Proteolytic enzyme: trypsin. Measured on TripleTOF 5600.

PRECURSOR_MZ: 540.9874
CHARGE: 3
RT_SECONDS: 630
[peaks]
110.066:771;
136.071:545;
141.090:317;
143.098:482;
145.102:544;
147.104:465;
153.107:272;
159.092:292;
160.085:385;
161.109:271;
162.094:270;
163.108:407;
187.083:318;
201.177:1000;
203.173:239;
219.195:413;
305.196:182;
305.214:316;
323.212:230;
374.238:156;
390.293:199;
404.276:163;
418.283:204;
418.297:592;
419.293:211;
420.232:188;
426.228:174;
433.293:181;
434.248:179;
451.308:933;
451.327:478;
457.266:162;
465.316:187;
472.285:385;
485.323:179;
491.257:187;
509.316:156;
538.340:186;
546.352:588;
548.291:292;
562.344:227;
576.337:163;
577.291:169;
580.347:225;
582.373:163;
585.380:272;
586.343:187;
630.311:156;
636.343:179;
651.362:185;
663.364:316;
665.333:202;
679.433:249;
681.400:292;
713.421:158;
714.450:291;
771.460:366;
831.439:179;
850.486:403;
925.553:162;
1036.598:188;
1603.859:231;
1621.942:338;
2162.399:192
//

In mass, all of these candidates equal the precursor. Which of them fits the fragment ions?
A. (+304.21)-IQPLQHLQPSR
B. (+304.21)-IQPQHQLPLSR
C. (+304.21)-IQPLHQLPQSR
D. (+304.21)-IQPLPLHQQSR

Option: B; peptide: (+304.21)-IQPQHQLPLSR.

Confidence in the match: near certain
Peak annotations: a1 390.293, b1 418.297, y4 472.285, b2 546.352, y5 585.380, y6 713.421, b4 771.460, y7 850.486, b6 1036.598